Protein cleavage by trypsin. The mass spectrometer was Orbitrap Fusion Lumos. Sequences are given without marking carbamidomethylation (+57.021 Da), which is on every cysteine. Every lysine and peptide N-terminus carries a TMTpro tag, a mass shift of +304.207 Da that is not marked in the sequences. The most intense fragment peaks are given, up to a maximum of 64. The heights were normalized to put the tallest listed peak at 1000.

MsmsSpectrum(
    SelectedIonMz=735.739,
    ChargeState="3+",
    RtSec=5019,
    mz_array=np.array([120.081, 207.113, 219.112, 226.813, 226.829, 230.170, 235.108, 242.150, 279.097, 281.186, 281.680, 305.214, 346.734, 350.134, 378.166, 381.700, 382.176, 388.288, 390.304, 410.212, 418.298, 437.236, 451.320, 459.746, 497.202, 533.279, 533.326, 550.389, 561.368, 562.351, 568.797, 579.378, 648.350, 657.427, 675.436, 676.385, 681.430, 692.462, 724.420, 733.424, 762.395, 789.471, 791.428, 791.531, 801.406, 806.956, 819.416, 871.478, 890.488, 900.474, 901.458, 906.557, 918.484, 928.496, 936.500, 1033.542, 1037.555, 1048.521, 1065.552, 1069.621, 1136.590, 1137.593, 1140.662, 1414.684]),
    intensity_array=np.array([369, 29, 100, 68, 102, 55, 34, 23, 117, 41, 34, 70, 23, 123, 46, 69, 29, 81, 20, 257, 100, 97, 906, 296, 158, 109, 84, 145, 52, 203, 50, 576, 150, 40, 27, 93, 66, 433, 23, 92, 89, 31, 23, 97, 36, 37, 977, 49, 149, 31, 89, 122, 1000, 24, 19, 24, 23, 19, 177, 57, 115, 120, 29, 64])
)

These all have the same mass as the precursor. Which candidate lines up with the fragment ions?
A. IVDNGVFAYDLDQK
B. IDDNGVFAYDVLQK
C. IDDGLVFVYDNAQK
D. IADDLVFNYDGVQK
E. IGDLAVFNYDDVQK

Answer: B
Compare the matched b and y ions: 3 for A, 17 for B, 5 for C, 3 for D and 3 for E.

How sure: 99%
Matched peaks: 918.484 [b(6)], 819.416 [b(5)], 451.320 [y(1)], 579.378 [y(2)], 692.462 [y(3)], 120.081 [immonium F], 562.351 [y(2)-NH3], 1065.552 [b(7)], 497.202 [internal-FAYD], 648.350 [b(3)], 890.488 [a(6)], 350.134 [internal-AYD], 906.557 [y(5)], 1137.593 [b(8) isotope], 279.097 [internal-YD], 1136.590 [b(8)], 219.112 [internal-FA], 418.298 [b(1)], 791.531 [y(4)], 901.458 [b(6)-NH3], 762.395 [b(4)], 533.326 [b(2)], 305.214 [cleaved tag], 1414.684 [b(10)], 1069.621 [y(6)], 561.368 [y(2)-H2O], 378.166 [internal-YDV], 801.406 [b(5)-H2O], 281.680 [y(2)-NH3++], 235.108 [internal-AY], 900.474 [b(6)-H2O], 1140.662 [y(7)], 382.176 [internal-FAY], 207.113 [internal-AY-CO], 675.436 [y(3)-NH3], 1037.555 [a(7)], 242.150 [internal-LQ], 346.734 [y(3)++], 390.304 [a(1)], 1048.521 [b(7)-NH3]